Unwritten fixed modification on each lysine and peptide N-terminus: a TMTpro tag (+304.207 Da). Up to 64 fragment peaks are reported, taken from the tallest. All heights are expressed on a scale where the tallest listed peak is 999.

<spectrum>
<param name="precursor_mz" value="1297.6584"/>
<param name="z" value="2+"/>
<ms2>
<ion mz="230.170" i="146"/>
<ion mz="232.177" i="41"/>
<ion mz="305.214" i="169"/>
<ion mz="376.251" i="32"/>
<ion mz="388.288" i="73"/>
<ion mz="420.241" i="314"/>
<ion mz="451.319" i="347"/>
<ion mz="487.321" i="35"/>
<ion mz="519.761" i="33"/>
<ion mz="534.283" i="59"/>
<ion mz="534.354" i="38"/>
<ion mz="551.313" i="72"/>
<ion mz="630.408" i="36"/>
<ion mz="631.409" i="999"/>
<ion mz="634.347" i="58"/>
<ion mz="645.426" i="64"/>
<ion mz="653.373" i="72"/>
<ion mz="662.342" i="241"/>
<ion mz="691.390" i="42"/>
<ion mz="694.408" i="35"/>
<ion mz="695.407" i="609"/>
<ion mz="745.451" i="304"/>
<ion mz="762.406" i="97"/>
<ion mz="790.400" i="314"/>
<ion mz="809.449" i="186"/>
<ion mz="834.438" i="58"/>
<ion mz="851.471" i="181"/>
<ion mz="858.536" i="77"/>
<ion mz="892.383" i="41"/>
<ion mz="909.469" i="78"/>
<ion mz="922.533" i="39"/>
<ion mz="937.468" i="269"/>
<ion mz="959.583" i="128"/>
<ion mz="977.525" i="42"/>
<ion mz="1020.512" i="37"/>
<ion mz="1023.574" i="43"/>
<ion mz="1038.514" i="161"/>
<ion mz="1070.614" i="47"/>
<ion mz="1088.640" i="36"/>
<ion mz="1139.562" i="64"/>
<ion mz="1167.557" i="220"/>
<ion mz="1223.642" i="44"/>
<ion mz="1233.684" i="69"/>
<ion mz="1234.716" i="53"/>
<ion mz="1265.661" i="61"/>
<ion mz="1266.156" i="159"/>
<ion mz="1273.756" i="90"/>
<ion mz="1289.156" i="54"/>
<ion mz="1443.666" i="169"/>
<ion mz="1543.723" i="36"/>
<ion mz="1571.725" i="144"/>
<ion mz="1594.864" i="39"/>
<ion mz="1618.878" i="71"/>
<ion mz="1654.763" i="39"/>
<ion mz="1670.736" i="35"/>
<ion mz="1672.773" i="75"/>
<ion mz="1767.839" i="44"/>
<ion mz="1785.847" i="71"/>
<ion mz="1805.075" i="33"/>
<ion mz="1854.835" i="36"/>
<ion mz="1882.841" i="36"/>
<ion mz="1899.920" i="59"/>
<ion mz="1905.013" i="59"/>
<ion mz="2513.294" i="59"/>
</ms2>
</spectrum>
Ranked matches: {"DGGQQFTEEFQTLNPM(ox)K": "near certain"}
Elemental formula: C101[13C]14H178N24[15N]4O37S
Calculated monoisotopic mass: 2593.2979 Da
Mass error: +1.7 ppm
Bond coverage: 13 of 16
Protein: Maleylacetoacetate isomerase (Gstz1, Q9WVL0)
Organism: Mus musculus
Order not fixed by the main ion series: E9-F10, P15-M16
Assignments: [(305.214, "intact tag"), (420.241, "b(1)"), (451.319, "y(1)"), (534.283, "b(3)"), (534.354, "y(2)-CH4SO"), (631.409, "y(3)-CH4SO"), (634.347, "a(4)"), (662.342, "b(4)"), (695.407, "y(3)"), (745.451, "y(4)-CH4SO"), (762.406, "a(5)"), (790.400, "b(5)"), (809.449, "y(4)"), (858.536, "y(5)-CH4SO"), (909.469, "a(6)"), (922.533, "y(5)"), (937.468, "b(6)"), (959.583, "y(6)-CH4SO"), (1020.512, "b(7)-H2O"), (1023.574, "y(6)"), (1038.514, "b(7)"), (1139.562, "a(8)"), (1167.557, "b(8)"), (1234.716, "y(8)-CH4SO"), (1265.661, "prec-CH4SO++"), (1266.156, "prec-CH4SO++ isotope"), (1443.666, "b(10)"), (1543.723, "a(11)"), (1571.725, "b(11)"), (1654.763, "b(12)-H2O"), (1672.773, "b(12)"), (1767.839, "b(13)-H2O"), (1785.847, "b(13)")]

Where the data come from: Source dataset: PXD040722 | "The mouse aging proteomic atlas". Biological source: Mus musculus. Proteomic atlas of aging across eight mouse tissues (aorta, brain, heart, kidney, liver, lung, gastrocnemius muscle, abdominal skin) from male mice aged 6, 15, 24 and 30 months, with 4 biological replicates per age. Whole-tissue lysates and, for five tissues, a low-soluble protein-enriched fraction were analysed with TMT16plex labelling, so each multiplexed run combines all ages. Experimental condition: strain: C57BL/6J; genotype: wild type; mixed in run: ages 6, 15, 24 and 30 months. Digest: trypsin. For these measurements the instrument was Orbitrap Fusion Lumos.